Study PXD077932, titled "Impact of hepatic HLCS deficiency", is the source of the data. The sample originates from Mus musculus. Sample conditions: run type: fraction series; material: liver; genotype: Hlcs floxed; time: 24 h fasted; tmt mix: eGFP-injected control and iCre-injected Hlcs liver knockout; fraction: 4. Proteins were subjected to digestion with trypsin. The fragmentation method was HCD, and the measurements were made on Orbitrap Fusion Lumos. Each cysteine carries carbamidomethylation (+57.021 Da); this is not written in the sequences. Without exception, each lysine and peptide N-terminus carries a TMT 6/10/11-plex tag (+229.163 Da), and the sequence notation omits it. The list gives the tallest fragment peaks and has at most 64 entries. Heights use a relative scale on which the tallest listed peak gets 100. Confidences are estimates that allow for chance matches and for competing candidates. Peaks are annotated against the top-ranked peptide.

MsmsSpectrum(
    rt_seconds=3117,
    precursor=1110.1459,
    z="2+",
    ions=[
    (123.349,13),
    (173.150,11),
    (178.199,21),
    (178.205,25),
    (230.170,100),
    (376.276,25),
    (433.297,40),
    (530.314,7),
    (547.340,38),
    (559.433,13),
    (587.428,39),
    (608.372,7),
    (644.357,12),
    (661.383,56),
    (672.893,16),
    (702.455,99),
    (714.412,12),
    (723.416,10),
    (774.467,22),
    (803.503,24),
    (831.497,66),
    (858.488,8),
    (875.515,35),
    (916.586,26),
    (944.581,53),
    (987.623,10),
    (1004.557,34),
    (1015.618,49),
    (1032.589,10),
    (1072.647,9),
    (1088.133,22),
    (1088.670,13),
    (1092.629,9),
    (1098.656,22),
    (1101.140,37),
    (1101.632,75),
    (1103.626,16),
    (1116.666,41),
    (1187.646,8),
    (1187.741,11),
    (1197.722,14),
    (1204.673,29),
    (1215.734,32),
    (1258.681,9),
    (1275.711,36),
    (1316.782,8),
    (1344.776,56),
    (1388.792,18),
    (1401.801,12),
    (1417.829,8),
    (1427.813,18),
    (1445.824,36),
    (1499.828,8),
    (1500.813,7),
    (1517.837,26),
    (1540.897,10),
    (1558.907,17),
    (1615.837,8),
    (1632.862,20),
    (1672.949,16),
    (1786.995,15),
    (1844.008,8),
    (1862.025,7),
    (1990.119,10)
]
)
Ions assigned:
| m/z | ion |
|---|---|
| 230.17 | whole tag |
| 376.28 | y1 |
| 433.30 | y2 |
| 530.31 | y3-NH3 |
| 547.34 | y3 |
| 559.43 | a1 |
| 587.43 | b1 |
| 608.37 | b7++ |
| 644.36 | y4-NH3 |
| 661.38 | y4 |
| 672.89 | b8++ |
| 702.46 | b2 |
| 714.41 | b9-H2O++ |
| 723.42 | b9++ |
| 774.47 | y5 |
| 803.50 | a3 |
| 831.50 | b3 |
| 858.49 | y6-NH3 |
| 875.52 | y6 |
| 916.59 | a4 |
| 944.58 | b4 |
| 987.62 | a5 |
| 1004.56 | y7 |
| 1015.62 | b5 |
| 1088.67 | a6 |
| 1098.66 | b6-H2O |
| 1101.14 | parent-H2O++ |
| 1101.63 | parent-NH3++ |
| 1103.63 | y8 |
| 1116.67 | b6 |
| 1187.65 | y9-NH3 |
| 1187.74 | a7 |
| 1197.72 | b7-H2O |
| 1204.67 | y9 |
| 1215.73 | b7 |
| 1258.68 | y10-NH3 |
| 1275.71 | y10 |
| 1316.78 | a8 |
| 1344.78 | b8 |
| 1388.79 | y11 |
| 1417.83 | a9 |
| 1427.81 | b9-H2O |
| 1445.82 | b9 |
| 1499.83 | y12-H2O |
| 1500.81 | y12-NH3 |
| 1517.84 | y12 |
| 1540.90 | b10-H2O |
| 1558.91 | b10 |
| 1615.84 | y13-NH3 |
| 1632.86 | y13 |
| 1672.95 | b11 |
| 1787.00 | b12 |
| 1844.01 | b13 |
Leading candidate: KDEIATVETINNGK
Chance of being right: 0.99
Precursor mass error: -0.2 ppm
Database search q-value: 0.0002
Source protein: 4-trimethylaminobutyraldehyde dehydrogenase (Aldh9a1, Q9JLJ2)
Organism: Mus musculus
Residues the ladder does not order: none